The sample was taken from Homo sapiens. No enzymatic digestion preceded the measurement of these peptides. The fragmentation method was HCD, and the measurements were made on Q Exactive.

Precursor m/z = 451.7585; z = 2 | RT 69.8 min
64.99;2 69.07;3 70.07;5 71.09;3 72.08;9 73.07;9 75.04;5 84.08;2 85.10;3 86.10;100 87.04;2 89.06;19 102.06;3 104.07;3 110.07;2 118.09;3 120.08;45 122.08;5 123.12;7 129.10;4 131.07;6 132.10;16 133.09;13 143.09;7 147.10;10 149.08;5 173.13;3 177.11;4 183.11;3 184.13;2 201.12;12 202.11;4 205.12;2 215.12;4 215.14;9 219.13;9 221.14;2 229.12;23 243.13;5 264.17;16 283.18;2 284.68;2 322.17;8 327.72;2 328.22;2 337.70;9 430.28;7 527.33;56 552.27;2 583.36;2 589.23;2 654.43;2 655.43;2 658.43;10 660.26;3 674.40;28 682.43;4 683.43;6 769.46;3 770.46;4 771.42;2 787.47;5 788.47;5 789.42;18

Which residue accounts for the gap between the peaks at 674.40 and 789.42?
Taking the difference yields 115.02, in agreement with aspartate (D), residue mass 115.03.

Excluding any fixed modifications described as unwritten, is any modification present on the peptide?
No.

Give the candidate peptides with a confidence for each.
* IDFPARAI (high, 98%)

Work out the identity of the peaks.
70.07: Imm-P | 86.10: Imm-L/I | 120.08: Imm-F | 132.10: y1 | 201.12: a2 | 229.12: b2 | 264.17: y5++ | 337.70: y6++ | 430.28: y4 | 527.33: y5 | 674.40: y6 | 789.42: y7
Further peaks fit a co-eluting peptide: LEARLVSL, charge 2, m/z 450.78; its peaks: 219.13: y2 | 243.13: b2 | 583.36: b5 | 658.43: y6 | 682.43: b6 | 769.46: b7 | 787.47: y7